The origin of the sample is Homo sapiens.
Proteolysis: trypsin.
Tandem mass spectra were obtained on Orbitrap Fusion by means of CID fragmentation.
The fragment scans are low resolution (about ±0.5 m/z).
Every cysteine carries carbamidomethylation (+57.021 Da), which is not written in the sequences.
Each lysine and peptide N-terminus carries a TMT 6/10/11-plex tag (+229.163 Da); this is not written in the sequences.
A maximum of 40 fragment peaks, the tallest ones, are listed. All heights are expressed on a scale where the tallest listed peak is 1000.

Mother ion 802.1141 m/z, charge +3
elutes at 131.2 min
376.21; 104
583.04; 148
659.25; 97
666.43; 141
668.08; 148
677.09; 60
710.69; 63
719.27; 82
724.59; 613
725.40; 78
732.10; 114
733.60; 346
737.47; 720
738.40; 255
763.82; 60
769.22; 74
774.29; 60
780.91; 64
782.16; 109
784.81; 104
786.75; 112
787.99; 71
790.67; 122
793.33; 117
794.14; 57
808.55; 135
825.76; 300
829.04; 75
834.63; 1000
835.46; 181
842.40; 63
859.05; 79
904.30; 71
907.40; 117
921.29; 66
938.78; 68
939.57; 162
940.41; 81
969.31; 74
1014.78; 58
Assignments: b13++ 834.63; y4 737.47; b11-H2O++ 724.59; b11++ 733.60; b13-H2O++ 825.76; y4 isotope 738.40; y6 939.57; b8++ 583.04; b10-H2O++ 668.08; y5 808.55; y1 376.21; y6 isotope 940.41; b10++ 677.09
Proposed peptide: LESHLQNLSTLMAPTYK
Posterior probability: 90%
Molecular formula: C102[13C]8H180N24[15N]2O31S
Mass error: -1.4 ppm
Explained intensity: 63%
Bond coverage: 6 of 16
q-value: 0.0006
Protein match: Methylcytosine dioxygenase TET2 (TET2, Q6N021)
Location: 1322-1338
Measured neutral mass: 2403.320 Da
Order not fixed by the main ion series: L1-L8, S9-T10, P14-Y16